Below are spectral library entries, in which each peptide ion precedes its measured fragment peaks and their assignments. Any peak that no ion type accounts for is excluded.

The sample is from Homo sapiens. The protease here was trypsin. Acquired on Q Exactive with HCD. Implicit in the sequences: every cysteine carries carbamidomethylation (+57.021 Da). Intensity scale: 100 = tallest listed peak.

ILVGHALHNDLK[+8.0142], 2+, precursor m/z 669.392
110.071 49 [imm(H)]
137.116 54 [y(1)-18]
155.127 48 [y(1)]
167.093 8 [GH-28 internal]
185.164 14 [LV-28 internal]
195.088 15 [GH internal]
199.180 100 [a(2)]
201.123 16 [DL-28 internal]
213.159 7 [LV internal]
227.175 79 [b(2)]
229.118 12 [DL internal]
250.200 7 [y(2)-18]
266.125 13 [GHA internal]
268.210 53 [y(2)]
294.155 12 [VGH internal]
322.187 7 [HAL internal]
365.191 11 [LHN internal]
367.133 14 [HND internal]
379.206 7 [GHAL internal]
497.278 15 [y(4)]
506.773 20 [y(9)^2]
535.790 21 [b(10)^2]
556.307 19 [y(10)^2]
591.360 15 [b(6)]
612.852 7 [y(11)^2]
634.340 26 [y(5)]
704.442 9 [b(7)]
747.422 19 [y(6)]
818.460 31 [y(7)]
1012.537 25 [y(9)]
1070.564 13 [b(10)]
1111.609 17 [y(10)]
Confidence in the match: high

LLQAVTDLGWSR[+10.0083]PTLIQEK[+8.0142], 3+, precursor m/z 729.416
101.071 66 [imm(Q)]
102.055 17 [imm(E)]
137.116 43 [y(1)-18]
155.127 26 [y(1)]
159.091 12 [imm(W)]
199.180 100 [a(2)]
227.175 38 [b(2)]
266.158 23 [y(2)-18]
284.169 22 [y(2)]
286.139 28 [DLG internal]
299.170 20 [QAV internal]
313.187 16 [LQA internal]
355.233 26 [b(3)]
394.215 21 [y(3)-18]
395.199 27 [y(3)-17]
426.272 12 [b(4)]
666.870 18 [y(11)^2]
723.415 33 [y(12)^2]
780.931 12 [y(13)^2]
831.449 47 [y(14)^2]
836.495 12 [y(7)]
880.987 27 [y(15)^2]
916.505 32 [y(16)^2]
972.018 19 [y(17)-17^2]
1332.740 17 [y(11)]
Confidence in the match: high